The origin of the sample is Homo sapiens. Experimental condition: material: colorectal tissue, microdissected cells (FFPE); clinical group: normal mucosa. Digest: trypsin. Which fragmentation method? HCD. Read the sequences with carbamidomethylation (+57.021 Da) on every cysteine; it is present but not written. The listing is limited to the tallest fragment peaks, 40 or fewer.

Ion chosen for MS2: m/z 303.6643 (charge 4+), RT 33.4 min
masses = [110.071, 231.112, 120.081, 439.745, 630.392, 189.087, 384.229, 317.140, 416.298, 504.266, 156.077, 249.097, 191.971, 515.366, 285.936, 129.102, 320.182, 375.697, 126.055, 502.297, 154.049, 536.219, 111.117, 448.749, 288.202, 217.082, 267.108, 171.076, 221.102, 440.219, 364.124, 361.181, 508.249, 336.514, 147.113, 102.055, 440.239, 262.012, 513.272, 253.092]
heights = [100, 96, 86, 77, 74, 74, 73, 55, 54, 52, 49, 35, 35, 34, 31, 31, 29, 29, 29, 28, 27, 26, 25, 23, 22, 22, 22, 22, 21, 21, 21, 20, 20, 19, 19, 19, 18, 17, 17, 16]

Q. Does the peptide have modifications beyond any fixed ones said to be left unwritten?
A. No modifications to list.

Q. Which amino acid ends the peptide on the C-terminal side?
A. Lysine, i.e. K.

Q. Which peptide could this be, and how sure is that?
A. VSEEHDVLRK
Match confidence: 99%

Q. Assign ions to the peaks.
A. 102.055 -> imm. E; 110.071 -> imm. H; 129.102 -> y(1)-18; 147.113 -> y(1); 384.229 -> y(6)^2; 416.298 -> y(3); 439.745 -> y(7)-18^2; 440.239 -> y(7)-17^2; 448.749 -> y(7)^2; 504.266 -> y(8)-18^2; 513.272 -> y(8)^2; 515.366 -> y(4); 630.392 -> y(5)

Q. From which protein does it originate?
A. Hematopoietic lineage cell-specific protein (HCLS1, P14317), residues 61 to 70.

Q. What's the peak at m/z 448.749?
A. For m/z 448.749, the assignment is y(7)^2: the last 7 residues (EHDVLRK), charge 2+.

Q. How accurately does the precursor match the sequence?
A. The m/z should be 303.6649 in theory, so the error is -2.1 ppm.